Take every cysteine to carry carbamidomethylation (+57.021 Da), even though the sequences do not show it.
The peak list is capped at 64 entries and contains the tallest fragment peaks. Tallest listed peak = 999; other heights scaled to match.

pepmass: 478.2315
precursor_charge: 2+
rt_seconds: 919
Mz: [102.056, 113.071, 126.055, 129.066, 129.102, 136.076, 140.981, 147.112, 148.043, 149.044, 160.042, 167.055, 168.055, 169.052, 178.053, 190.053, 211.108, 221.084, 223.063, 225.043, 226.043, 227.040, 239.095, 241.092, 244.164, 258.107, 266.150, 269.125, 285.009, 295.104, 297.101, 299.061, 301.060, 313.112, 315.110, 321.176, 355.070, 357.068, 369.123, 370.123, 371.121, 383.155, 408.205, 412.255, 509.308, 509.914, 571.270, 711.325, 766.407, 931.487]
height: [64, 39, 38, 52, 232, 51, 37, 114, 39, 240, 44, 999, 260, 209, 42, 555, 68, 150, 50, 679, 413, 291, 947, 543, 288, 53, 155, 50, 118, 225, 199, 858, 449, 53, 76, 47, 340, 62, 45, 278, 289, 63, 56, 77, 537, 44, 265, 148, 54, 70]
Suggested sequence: (+42.01)-M(+15.99)EQPPAPK - 90%
Modifications: acetylation on the N-terminus and oxidation on M1
Formula: C41H66N10O14S
Calculated monoisotopic mass: 954.4481 Da
Explained intensity: 18%
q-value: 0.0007
Protein's organism: Homo sapiens
Order not fixed by the main ion series: E2-Q3, P5-A6
Ions assigned: 147.112 is y1, 244.164 is y2, 412.255 is y4, 509.308 is y5, 766.407 is y7, 190.053 is b1, 129.102 is y1-H2O, 383.155 is b3-CH4SO, 102.056 is E immonium

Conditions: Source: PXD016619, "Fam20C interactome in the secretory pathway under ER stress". The material is from Homo sapiens. Experimental condition: strain: HepG2; material: cells; genotype: FLAG-tagged Fam20C overexpression; extract: anti-FLAG immunoprecipitation, in-gel digest. The proteins had been digested by trypsin. Acquired on Q Exactive with HCD.